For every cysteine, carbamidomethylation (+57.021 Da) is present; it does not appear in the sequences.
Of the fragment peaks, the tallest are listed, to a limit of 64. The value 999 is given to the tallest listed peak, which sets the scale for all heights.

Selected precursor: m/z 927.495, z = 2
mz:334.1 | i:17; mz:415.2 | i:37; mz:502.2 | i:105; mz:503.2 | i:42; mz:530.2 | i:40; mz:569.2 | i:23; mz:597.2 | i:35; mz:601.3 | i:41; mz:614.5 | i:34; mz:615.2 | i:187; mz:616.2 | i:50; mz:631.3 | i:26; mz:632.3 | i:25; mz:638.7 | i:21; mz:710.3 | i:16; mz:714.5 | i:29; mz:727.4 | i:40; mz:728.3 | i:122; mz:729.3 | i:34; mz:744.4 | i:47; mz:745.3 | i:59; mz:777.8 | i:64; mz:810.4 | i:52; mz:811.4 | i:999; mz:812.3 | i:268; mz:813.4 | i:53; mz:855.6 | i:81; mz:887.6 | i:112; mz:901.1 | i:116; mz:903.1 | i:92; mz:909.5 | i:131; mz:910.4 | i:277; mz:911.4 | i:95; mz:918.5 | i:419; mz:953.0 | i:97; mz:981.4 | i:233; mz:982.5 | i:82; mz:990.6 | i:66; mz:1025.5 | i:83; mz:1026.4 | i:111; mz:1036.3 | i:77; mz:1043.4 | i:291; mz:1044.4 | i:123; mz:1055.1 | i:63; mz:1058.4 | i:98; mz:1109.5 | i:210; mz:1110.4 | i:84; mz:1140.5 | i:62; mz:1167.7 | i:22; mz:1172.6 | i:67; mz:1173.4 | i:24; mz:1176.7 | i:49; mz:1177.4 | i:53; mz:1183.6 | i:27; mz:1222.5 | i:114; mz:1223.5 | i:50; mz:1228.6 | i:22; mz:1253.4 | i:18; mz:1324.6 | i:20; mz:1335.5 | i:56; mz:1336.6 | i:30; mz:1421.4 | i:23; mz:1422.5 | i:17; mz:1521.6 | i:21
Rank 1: QGFGELLQAVPLADSFR[Label:13C(6)]
Assignment confidence: 99%
Lower-ranked matches: nothing close
Chemical formula: C78[13C]6H130N22O25; Matched intensity: 72%; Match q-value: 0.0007; Source protein: DNA repair nuclease/redox regulator APEX1 (APEX1, P27695); Neutral mass: 1852.975 Da; Order not shown by the fragments: Q1-F3, G4-E5, S15-R17
Peak identities: y3+ +SFR[Label:13C(6)] 415.2 | y4+ +D 530.2 | y5+ +A 601.3 | y7+ +PL 811.4 | y8+ +V 910.4 | y9+ +A 981.4 | y10+ +Q 1109.5 | y11+ +L 1222.5 | y12+ +L 1335.5 | y14+ +GE 1521.6 | b7+ 745.3 | b10+ +QAV 1043.4 | b11+ +P 1140.5 | b13+ +LA 1324.6 | b5-NH3+ 502.2 | b6-NH3+ 615.2 | b7-H2O+ 727.4 | b7-NH3+ 728.3 | b10-H2O+ 1025.5 | b10-NH3+ 1026.4 | parent-H2O++ 918.5 | b5-NH3+ isotope 503.2 | b6-NH3+ isotope 616.2 | b7-NH3+ isotope 729.3 | y7+ isotope 812.3 | y8+ isotope 911.4 | y9+ isotope 982.5 | b10+ isotope 1044.4 | y10+ isotope 1110.4 | y11+ isotope 1223.5 | y12+ isotope 1336.6

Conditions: The sample material stems from Homo sapiens. Sample details: strain: 293T; material: cell lysate; extract: streptavidin affinity purification. The peptides come from proteins digested with trypsin. The instrument in this experiment was LTQ Orbitrap Velos. MS2 resolution: low (0.5 m/z tolerance).